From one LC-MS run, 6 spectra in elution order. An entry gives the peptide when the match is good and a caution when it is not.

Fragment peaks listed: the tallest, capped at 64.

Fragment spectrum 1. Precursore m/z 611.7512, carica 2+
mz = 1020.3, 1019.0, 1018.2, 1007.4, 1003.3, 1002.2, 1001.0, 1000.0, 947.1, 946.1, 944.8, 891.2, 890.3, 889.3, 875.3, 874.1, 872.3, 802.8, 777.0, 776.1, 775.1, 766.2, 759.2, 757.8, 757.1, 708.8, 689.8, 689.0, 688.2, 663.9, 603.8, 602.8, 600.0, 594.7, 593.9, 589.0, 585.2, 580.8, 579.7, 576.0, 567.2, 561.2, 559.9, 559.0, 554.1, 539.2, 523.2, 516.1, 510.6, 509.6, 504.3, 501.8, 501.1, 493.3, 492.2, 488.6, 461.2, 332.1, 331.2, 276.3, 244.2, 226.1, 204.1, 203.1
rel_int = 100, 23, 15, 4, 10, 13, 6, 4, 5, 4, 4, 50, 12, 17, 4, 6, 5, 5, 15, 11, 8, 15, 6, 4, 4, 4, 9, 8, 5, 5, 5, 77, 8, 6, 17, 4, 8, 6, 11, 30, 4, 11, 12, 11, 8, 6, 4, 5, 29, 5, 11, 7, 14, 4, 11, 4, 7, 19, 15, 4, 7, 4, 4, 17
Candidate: AMENSEC[+125.0477]SPK via the M+2 peak, 0.99
Mods: N-ethylmaleimide on C7
Formula: C48H77N13O20S2
Theoretical neutral mass: 1219.4849 Da
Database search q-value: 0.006
From protein: Colipase (Clps, Q9CQC2)
Order not shown by the fragments: A1-M2, P9-K10
Annotation: b2 203.1, y2-18 226.1, y2 244.2, y3 331.2, b3 332.1, y8^2 509.6, b5-17 516.1, y4 559.0, y5 688.2, y6 775.1, y7 889.3, y8 1018.2

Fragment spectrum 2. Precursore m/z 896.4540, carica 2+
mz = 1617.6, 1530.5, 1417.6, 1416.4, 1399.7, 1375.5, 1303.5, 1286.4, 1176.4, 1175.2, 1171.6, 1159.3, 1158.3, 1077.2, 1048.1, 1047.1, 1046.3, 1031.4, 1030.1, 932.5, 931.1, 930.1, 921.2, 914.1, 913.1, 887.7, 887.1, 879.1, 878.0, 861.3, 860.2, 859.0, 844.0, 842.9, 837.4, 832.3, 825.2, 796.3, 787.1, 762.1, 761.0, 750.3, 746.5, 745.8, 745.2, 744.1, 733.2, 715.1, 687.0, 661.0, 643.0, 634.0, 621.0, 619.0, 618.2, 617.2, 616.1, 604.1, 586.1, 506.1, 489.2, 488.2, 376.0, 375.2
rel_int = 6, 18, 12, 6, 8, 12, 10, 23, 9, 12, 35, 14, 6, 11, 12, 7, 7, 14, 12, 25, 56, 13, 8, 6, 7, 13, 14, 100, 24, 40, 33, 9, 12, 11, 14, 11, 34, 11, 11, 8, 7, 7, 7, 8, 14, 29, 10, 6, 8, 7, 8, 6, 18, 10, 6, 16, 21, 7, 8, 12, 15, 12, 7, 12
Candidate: VTSESEQ[+0.9840]VADGAQILSR via the M+1 peak, 0.50; alternatively VTSESEQVADGAQILSR via the M+2 peak, 0.40
Deamidation and a 13C precursor both add about 1 Da.
Annotation (first sequence): y3 375.2, y4 488.2, y5 616.1, y6 687.0, b7-18 or y7 744.1, b7 762.1, y16-18^2 837.4, b8 861.3, parent-18^2 887.1, b9 932.5, b10-17 1030.1, b10 1047.1, b12-17 1158.3, b12 1175.2, b12 13C 1176.4, b13-17 1286.4, b13 1303.5, b14 1416.4

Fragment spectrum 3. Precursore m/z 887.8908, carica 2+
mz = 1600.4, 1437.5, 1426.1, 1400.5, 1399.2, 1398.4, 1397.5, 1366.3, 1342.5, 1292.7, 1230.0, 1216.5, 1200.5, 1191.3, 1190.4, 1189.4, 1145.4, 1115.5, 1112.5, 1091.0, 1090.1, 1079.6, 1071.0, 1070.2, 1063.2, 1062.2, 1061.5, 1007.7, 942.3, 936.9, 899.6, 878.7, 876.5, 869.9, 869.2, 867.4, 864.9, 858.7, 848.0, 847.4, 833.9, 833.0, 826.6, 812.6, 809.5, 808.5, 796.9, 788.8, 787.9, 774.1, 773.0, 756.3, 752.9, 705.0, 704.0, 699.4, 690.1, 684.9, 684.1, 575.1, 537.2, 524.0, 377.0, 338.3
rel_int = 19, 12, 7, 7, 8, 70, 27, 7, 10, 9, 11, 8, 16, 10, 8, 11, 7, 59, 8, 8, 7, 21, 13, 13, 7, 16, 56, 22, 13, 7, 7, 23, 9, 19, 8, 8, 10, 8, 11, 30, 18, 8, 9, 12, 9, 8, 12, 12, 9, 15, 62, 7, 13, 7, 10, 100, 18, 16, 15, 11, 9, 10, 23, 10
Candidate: NDFPTEEEQFQAYR via the M+1 peak, 0.98
Mods: none
Formula: C78H108N20O28
Theoretical neutral mass: 1772.7642 Da
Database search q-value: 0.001
Order not shown by the fragments: N1-D2, P4-T5, E7-Q9, Q11-R14
Annotation: b3 377.0, y4 537.2, b5 575.1, y5 684.1, y11^2 699.4, b6 704.0, y12^2 773.0, y8 1070.2, b9 1090.1, y11 1397.5

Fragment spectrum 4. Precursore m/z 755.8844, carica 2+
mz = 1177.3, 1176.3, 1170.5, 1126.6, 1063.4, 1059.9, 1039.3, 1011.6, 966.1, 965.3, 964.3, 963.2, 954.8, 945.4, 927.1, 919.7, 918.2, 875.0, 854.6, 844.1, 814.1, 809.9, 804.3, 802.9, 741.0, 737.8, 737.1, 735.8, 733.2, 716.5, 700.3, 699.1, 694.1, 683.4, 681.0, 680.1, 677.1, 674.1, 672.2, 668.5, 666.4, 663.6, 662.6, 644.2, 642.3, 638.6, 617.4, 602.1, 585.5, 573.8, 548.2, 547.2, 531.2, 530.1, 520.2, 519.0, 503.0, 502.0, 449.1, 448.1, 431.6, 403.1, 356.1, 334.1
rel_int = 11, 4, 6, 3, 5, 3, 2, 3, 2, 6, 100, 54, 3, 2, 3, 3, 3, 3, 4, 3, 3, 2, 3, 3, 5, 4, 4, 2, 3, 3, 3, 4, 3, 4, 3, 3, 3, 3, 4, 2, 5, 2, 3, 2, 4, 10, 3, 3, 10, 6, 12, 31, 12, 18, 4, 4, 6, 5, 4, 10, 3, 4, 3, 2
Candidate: YAVNVPEASFDLGK via the M+1 peak, 0.99
Mods: none
Formula: C69H104N16O22
Theoretical neutral mass: 1508.7511 Da
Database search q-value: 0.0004
Order not shown by the fragments: Y1-A2, E7-A8, S9-K14
Annotation: b3 334.1, b4 448.1, b4 13C 449.1, b5-17 530.1, b5 547.2, b5 13C 548.2, y12^2 638.6, b6 644.2, y6 666.4, y9-18 945.4, y9 963.2

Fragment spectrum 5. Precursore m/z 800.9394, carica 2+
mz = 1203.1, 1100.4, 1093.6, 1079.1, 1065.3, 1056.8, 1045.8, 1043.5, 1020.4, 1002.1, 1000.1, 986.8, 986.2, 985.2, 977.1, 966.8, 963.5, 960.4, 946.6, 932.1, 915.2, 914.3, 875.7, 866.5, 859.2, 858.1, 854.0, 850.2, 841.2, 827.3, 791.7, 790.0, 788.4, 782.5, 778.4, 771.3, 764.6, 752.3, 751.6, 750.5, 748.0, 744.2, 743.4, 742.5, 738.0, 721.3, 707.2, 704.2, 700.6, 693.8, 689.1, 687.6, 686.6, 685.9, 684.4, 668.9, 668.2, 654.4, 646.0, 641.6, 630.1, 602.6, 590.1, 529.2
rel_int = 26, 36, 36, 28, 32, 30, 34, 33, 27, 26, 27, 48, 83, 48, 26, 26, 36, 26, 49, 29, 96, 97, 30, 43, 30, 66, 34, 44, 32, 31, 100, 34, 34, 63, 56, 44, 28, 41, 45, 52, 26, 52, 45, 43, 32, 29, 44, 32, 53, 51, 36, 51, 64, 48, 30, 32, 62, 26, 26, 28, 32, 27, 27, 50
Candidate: TLTEGLAGDNVGALLR via the M+1 peak, 0.45
Annotation: y5 529.2, b7-18 668.2, b9 858.1, b9 13C 859.2, y9 914.3, y10 985.2

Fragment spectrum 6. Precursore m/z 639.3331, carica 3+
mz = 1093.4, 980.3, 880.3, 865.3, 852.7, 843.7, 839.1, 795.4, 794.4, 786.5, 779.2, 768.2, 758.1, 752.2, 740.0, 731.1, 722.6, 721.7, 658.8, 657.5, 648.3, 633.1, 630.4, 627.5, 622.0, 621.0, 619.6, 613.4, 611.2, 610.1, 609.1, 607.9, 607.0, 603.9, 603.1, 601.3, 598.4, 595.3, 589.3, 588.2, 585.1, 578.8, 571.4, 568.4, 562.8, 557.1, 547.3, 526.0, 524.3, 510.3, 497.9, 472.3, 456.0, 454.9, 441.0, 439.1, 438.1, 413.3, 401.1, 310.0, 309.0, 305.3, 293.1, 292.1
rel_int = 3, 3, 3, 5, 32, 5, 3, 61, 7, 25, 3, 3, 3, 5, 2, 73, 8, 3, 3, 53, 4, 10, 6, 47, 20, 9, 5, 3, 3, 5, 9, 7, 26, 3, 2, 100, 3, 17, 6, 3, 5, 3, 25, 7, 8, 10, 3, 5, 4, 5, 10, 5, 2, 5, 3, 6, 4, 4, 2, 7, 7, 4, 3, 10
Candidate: NPDQFTAFNTGLHALLR via the M+1 peak, 0.99
Mods: none
Formula: C86H131N25O25
Theoretical neutral mass: 1913.9748 Da
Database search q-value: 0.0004
Order not shown by the fragments: N9-L12, L15-R17
Annotation: y4 472.3, y9^2 497.9, y10^2 571.4, y16^3 601.3, y11^2 607.0, y5 609.1, parent-18^3 633.1, y12^2 657.5, y6 or b13^2 722.6, y13^2 731.1, b14^2 758.1, y14^2 795.4, y15^2 852.7

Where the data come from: The protease used was trypsin. Data were collected with CID fragmentation on Orbitrap Fusion Lumos. Fragment masses are of low resolution, good to about 0.5 m/z.